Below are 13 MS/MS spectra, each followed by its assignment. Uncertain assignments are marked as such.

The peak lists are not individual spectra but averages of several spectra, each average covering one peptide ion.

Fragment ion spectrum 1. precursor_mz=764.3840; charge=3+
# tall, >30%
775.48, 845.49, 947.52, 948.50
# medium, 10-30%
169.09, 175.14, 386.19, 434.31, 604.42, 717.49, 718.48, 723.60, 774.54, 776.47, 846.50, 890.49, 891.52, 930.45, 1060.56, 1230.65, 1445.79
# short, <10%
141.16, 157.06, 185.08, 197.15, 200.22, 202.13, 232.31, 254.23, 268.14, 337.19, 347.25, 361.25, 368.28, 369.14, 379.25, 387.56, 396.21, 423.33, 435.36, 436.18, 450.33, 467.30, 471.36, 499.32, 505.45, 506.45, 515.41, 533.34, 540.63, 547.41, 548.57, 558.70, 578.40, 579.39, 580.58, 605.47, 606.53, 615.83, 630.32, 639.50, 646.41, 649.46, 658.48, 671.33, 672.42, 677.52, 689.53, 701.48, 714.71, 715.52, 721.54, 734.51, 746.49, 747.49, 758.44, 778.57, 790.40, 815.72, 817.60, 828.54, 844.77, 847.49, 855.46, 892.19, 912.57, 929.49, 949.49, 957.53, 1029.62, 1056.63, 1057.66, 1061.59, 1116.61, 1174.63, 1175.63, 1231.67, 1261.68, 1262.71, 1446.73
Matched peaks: 175.14 is y1+; 347.25 is y3+; 434.31 is y4+; 547.41 is y5+; 718.48 is y7+; 775.48 is y8+; 890.49 is y9+; 947.52 is y10+; 1060.56 is y11+; 1262.71 is y13+; 169.09 is b2+; 268.14 is b3+; 467.30 is b5+; 717.49 is b7+; 845.49 is b8+; 423.33 is b8++; 1029.62 is b10+; 515.41 is b10++; 1116.61 is b11+; 930.45 is y10-NH3+; 450.33 is b5-NH3+; 828.54 is b8-NH3+; 141.16 is a2+; 604.42 is y6+ or b6+; 929.49 is b19++ or y10-H2O+; 435.36 is y4+ M+1; 776.47 is y8+ M+1; 846.50 is b8+ M+1; 891.52 is y9+ M+1; 948.50 is y10+ M+1; 1061.59 is y11+ M+1
Candidates:
* APVAQHLQPSSN[+0.9840]LGDGNGLSTAR, probability 0.70
* APVAQHLQPSSNLGDGN[+0.9840]GLSTAR, probability 0.30

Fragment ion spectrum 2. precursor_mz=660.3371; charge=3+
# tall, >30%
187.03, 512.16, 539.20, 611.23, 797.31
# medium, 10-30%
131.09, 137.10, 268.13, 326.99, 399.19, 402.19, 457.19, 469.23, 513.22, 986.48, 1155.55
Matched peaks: 512.16 is y4+; 611.23 is y5+; 797.31 is y7+; 399.19 is y7++; 187.03 is a2+; 469.23 is b9-H2O++ or b9-NH3++
Candidates:
* DVEVLDALVDLDAVSSYR, probability 0.60
* something else, probability 0.40

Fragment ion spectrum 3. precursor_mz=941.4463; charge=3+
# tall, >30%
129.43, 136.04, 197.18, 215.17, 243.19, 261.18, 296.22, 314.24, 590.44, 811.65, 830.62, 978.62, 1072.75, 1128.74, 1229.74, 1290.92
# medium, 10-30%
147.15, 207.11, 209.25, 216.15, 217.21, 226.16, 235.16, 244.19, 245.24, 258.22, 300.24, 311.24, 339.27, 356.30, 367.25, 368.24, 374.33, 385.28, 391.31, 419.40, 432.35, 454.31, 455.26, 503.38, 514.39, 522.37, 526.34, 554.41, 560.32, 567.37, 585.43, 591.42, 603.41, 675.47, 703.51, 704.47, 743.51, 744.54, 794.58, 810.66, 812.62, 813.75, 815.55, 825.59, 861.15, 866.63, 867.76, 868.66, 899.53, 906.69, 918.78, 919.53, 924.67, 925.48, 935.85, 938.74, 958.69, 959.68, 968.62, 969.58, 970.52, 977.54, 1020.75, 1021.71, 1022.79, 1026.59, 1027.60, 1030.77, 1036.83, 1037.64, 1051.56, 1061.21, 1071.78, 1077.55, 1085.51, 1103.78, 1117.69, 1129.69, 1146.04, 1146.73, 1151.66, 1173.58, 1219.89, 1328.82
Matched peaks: 147.15 is y1+; 704.47 is y6+; 1027.60 is y8+; 1072.75 is y18++; 1146.04 is y19++; 1219.89 is y20++; 1290.92 is y22++; 243.19 is b2+; 314.24 is b3+; 385.28 is b4+; 978.62 is b17++; 215.17 is a2+; 296.22 is y5++ or b3-H2O+; 514.39 is y8++ or b5-H2O+; 136.04 is immonium Y
Candidates:
* EIAAFFAHVTHETGHFC[+57.0215]YISEIN[+0.9840]K, probability 0.99
Modifications: carbamidomethylation on C17 and deamidation on N23
Elemental formula: C129H184N32O38S
Monoisotopic mass: 2821.3170 Da
From protein: Endochitinase A (CHIA, P29022)

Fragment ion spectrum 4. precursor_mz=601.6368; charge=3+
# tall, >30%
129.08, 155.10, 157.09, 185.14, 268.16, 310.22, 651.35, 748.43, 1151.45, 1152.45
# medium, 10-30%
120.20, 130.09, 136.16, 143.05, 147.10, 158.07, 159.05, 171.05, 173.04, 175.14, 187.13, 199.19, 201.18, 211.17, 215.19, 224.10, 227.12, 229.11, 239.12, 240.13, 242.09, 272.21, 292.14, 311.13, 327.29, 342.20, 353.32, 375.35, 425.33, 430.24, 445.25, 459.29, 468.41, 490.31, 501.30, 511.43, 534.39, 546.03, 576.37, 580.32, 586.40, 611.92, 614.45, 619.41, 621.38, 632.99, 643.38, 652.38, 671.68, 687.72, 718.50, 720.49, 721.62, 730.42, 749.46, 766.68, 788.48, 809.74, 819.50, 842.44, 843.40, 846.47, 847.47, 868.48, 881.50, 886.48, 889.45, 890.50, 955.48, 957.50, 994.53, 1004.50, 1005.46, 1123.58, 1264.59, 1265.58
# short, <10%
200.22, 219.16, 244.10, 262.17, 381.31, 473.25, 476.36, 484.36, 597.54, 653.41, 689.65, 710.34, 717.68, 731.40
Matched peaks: 147.10 is y1+; 310.22 is y2+; 425.33 is y3+; 651.35 is y5+; 788.48 is y6+; 889.45 is y7+; 1004.50 is y8+; 1151.45 is y9+; 576.37 is y9++; 1264.59 is y10+; 632.99 is y10++; 766.68 is y13++; 185.14 is b2+; 272.21 is b3+; 129.08 is y1-H2O+; 292.14 is y2-H2O+; 157.09 is a2+; 120.20 is immonium F; 136.16 is immonium Y; 890.50 is y7+ M+1; 1005.46 is y8+ M+1; 1152.45 is y9+ M+1; 1265.58 is y10+ M+1
Candidates:
* ALSPGIIFDTHPEDYK, probability 0.99
Modifications: none
Elemental formula: C83H123N19O26
Monoisotopic mass: 1801.8887 Da

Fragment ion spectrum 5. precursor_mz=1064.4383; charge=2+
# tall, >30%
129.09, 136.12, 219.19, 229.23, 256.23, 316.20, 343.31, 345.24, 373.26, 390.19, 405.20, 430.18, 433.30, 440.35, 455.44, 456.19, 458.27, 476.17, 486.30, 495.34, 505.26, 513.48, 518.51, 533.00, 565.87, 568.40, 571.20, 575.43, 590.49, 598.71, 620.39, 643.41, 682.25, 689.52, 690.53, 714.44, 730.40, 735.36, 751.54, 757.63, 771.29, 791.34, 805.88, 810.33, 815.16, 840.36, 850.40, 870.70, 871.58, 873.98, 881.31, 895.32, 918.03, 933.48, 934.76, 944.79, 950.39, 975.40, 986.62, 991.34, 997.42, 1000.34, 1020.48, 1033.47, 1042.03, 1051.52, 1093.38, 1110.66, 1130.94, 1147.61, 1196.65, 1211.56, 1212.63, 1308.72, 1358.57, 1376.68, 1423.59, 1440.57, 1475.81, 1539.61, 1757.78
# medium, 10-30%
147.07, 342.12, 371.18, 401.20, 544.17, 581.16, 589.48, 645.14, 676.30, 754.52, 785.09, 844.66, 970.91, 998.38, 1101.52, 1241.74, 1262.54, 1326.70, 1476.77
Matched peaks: 147.07 is y1+; 390.19 is y3+; 505.26 is y4+; 620.39 is y5+; 735.36 is y6+; 850.40 is y7+; 997.42 is y8+; 1110.66 is y9+; 1211.56 is y10+; 1326.70 is y11+; 1440.57 is y12+; 1539.61 is y13+; 1757.78 is y15+; 256.23 is b3+; 371.18 is b4+; 458.27 is b5+; 589.48 is b6+; 998.38 is y8+ M+1; 1212.63 is y10+ M+1
Candidates:
* AAIDSMVNDTLM[+15.9949]DDDDNEK, probability 0.99
Modifications: oxidation on M12
Elemental formula: C83H134N22O39S2
Monoisotopic mass: 2126.8620 Da

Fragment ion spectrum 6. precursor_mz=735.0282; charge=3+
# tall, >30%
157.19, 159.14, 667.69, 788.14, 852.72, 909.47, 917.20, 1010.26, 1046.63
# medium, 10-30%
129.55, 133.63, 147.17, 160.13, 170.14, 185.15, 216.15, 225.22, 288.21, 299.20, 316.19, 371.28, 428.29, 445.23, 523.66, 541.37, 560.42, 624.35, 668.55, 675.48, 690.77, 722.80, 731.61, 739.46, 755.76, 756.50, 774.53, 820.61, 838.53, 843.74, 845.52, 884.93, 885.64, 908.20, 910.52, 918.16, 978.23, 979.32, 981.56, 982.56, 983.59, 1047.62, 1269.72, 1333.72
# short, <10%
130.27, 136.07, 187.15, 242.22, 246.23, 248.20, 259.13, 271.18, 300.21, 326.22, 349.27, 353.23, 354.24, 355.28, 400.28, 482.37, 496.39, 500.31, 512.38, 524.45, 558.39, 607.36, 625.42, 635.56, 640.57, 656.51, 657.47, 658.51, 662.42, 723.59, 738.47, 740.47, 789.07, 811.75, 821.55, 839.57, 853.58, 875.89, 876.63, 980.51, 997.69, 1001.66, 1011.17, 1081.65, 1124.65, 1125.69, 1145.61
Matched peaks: 147.17 is y1+; 248.20 is y2+; 349.27 is y3+; 496.39 is y4+; 624.35 is y5+; 739.46 is y6+; 838.53 is y7+; 909.47 is y8+; 1046.63 is y9+; 1145.61 is y10+; 1333.72 is y12+; 667.69 is y12++; 731.61 is y13++; 788.14 is y14++; 852.72 is y15++; 917.20 is y16++; 1010.26 is y17++; 185.15 is b2+; 371.28 is b3+; 500.31 is b4+; 607.36 is y5-NH3+; 353.23 is b3-H2O+; 482.37 is b4-H2O+; 845.52 is b15-H2O++; 157.19 is a2+; 159.14 is immonium W; 625.42 is y5+ M+1; 740.47 is y6+ M+1; 839.57 is y7+ M+1; 910.52 is y8+ M+1; 1047.62 is y9+ M+1
Candidates:
* AIWEELQSTVHAVDQM[+15.9949]TTK, probability 0.99
Modifications: oxidation on M16
Elemental formula: C95H151N25O33S
Monoisotopic mass: 2202.0627 Da

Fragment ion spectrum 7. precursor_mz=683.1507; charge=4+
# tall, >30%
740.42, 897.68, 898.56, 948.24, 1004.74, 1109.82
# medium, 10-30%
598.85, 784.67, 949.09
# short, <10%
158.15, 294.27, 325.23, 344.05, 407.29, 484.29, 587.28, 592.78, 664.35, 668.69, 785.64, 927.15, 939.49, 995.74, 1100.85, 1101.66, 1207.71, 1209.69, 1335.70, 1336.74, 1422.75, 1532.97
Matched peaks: 587.28 is y5+; 344.05 is y6++; 784.67 is y14++; 897.68 is y16++; 598.85 is y16+++; 948.24 is y17++; 1004.74 is y18++; 1109.82 is y20++; 740.42 is y20+++; 995.74 is y18-H2O++; 1100.85 is y20-H2O++
Candidates:
* ALDVIPLLTPEVVDRIEAVVQSKPK, probability 0.90
Modifications: none
Elemental formula: C124H213N31O37
Monoisotopic mass: 2728.5739 Da

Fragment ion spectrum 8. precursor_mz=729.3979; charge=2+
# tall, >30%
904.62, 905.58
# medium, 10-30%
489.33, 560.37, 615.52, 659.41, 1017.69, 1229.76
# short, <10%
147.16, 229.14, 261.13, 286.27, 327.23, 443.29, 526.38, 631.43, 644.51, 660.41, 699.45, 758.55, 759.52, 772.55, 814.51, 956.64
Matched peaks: 147.16 is y1+; 644.51 is y6+; 904.62 is y8+; 1017.69 is y9+; 1229.76 is y11+; 615.52 is y11++; 229.14 is b2+; 814.51 is b7+; 327.23 is y3-H2O+; 526.38 is a5+; 905.58 is y8+ M+1
Candidates:
* DLPDLPYIDAVVK, probability 0.90
Modifications: none
Elemental formula: C68H108N14O21
Monoisotopic mass: 1456.7813 Da
From protein: Trimethyltridecatetraene synthase (CYP92C6, A0A1D6F9Y9)

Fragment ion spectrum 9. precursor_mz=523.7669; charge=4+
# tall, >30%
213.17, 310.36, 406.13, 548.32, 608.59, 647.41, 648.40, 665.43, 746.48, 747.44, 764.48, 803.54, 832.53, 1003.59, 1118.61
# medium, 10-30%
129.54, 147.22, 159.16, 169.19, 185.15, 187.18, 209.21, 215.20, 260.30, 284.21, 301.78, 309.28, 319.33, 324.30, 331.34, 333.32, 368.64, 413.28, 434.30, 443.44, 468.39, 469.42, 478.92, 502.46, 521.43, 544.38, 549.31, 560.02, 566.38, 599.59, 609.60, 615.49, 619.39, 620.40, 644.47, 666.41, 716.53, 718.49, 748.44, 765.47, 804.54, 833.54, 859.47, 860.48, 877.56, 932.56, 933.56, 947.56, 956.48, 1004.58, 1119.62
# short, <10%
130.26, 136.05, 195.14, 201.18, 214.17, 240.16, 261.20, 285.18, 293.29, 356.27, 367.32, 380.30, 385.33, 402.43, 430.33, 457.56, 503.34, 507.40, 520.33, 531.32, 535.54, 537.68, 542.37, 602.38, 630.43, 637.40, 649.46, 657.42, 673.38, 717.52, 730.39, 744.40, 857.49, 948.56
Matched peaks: 147.22 is y1+; 260.30 is y2+; 331.34 is y3+; 468.39 is y4+; 615.49 is y5+; 716.53 is y6+; 803.54 is y7+; 402.43 is y7++; 932.56 is y8+; 1003.59 is y9+; 502.46 is y9++; 1118.61 is y10+; 560.02 is y10++; 608.59 is y11++; 406.13 is y11+++; 566.38 is b5+; 665.43 is b6+; 333.32 is b6++; 764.48 is b7+; 877.56 is b8+; 240.16 is b2-H2O+; 434.30 is b4-H2O+; 647.41 is b6-H2O+; 746.48 is b7-H2O+; 730.39 is b14-H2O++; 648.40 is b6-H2O+ M+1; 666.41 is b6+ M+1; 717.52 is y6+ M+1; 747.44 is b7-H2O+ M+1; 765.47 is b7+ M+1; 804.54 is y7+ M+1; 933.56 is y8+ M+1; 1004.58 is y9+ M+1; 1119.62 is y10+ M+1
Candidates:
* EQGHNVVLPDAESTFHAIK, probability 0.99
Modifications: none
Elemental formula: C92H142N26O30
Monoisotopic mass: 2091.0385 Da

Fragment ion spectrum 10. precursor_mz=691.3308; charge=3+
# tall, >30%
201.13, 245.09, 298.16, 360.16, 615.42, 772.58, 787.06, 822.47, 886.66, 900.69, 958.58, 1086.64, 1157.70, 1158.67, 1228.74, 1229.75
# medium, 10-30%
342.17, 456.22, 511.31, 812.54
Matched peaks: 900.69 is y9+; 1086.64 is y11+; 1157.70 is y12+; 1228.74 is y13+; 456.22 is y4-NH3+; 812.54 is y18-H2O++; 1158.67 is y12+ M+1; 1229.75 is y13+ M+1
Candidates:
* ADN[+0.9840]EAAAAEAAEGEGAVATKPK, probability 0.60
* something else, probability 0.40

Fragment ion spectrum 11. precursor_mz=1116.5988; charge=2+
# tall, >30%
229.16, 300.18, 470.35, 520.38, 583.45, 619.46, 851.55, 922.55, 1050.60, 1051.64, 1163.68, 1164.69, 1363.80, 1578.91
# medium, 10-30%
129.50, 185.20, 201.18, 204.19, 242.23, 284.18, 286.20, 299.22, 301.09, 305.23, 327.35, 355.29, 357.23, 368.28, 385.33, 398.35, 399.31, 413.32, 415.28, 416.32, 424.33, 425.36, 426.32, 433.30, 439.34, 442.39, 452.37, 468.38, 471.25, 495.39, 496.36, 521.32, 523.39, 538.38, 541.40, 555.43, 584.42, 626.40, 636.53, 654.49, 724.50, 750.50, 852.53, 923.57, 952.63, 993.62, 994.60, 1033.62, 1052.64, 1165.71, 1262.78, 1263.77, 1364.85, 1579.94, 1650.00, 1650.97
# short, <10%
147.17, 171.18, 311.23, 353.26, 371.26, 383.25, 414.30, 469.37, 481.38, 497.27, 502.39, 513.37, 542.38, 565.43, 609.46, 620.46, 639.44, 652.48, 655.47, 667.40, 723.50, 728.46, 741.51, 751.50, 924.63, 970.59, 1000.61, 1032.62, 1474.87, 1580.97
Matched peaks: 147.17 is y1+; 204.19 is y2+; 305.23 is y3+; 433.30 is y4+; 520.38 is y5+; 619.46 is y6+; 750.50 is y7+; 851.55 is y8+; 922.55 is y9+; 993.62 is y10+; 1050.60 is y11+; 1163.68 is y12+; 1262.78 is y13+; 1363.80 is y14+; 1578.91 is y16+; 1650.00 is y17+; 229.16 is b2+; 300.18 is b3+; 413.32 is b4+; 470.35 is b5+; 583.45 is b6+; 654.49 is b7+; 741.51 is b8+; 970.59 is b10+; 415.28 is y4-H2O+; 416.32 is y4-NH3+; 502.39 is y5-H2O+; 1032.62 is y11-H2O+; 1033.62 is y11-NH3+; 1474.87 is y15-NH3+; 452.37 is b5-H2O+; 565.43 is b6-H2O+; 636.53 is b7-H2O+; 723.50 is b8-H2O+; 952.63 is b10-H2O+; 201.18 is a2+; 385.33 is a4+; 442.39 is a5+; 555.43 is a6+; 626.40 is a7+; 471.25 is b5+ M+1; 521.32 is y5+ M+1; 584.42 is b6+ M+1; 620.46 is y6+ M+1; 655.47 is b7+ M+1; 751.50 is y7+ M+1; 923.57 is y9+ M+1; 994.60 is y10+ M+1; 1051.64 is y11+ M+1; 1164.69 is y12+ M+1; 1263.77 is y13+ M+1; 1579.94 is y16+ M+1; 1650.97 is y17+ M+1
Candidates:
* DLALGLASQTVLGAATMVSQTGK, probability 0.99
Modifications: none
Elemental formula: C95H166N26O33S
Monoisotopic mass: 2231.1831 Da

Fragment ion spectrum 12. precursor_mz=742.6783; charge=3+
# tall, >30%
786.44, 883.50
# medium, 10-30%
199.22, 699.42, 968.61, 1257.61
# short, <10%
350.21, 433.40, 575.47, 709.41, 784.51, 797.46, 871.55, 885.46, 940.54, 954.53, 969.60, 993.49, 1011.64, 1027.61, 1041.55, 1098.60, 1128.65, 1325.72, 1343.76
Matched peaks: 699.42 is y7+; 350.21 is y7++; 786.44 is y8+; 883.50 is y9+; 954.53 is y10+; 1041.55 is y11+; 1128.65 is y12+; 797.46 is b8+; 1011.64 is b10+; 1098.60 is b11+; 1343.76 is b14+; 993.49 is b10-H2O+; 1325.72 is b14-H2O+
Candidates:
* AGVADM[+15.9949]VHTLSSSAPSSGGGHER, probability 0.90
Modifications: oxidation on M6
Elemental formula: C89H144N30O35S
Monoisotopic mass: 2225.0131 Da

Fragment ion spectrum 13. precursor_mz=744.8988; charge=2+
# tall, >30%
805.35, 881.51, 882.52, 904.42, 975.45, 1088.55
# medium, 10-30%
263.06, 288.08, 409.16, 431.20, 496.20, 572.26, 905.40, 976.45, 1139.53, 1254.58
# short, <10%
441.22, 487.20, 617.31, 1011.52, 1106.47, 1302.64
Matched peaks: 431.20 is y4+; 617.31 is y6+; 805.35 is y8+; 904.42 is y9+; 975.45 is y10+; 1088.55 is y11+; 1302.64 is y13+; 288.08 is b3+; 496.20 is b5-H2O+; 905.40 is y9+ M+1; 976.45 is y10+ M+1
Candidates:
* EGTLLAVSTADNGIK, probability 0.99
Modifications: none
Elemental formula: C63H109N17O24
Monoisotopic mass: 1487.7831 Da

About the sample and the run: The material is from Zea mays. Note that fragmentation was by HCD. Fragment tolerance: 0.5 m/z.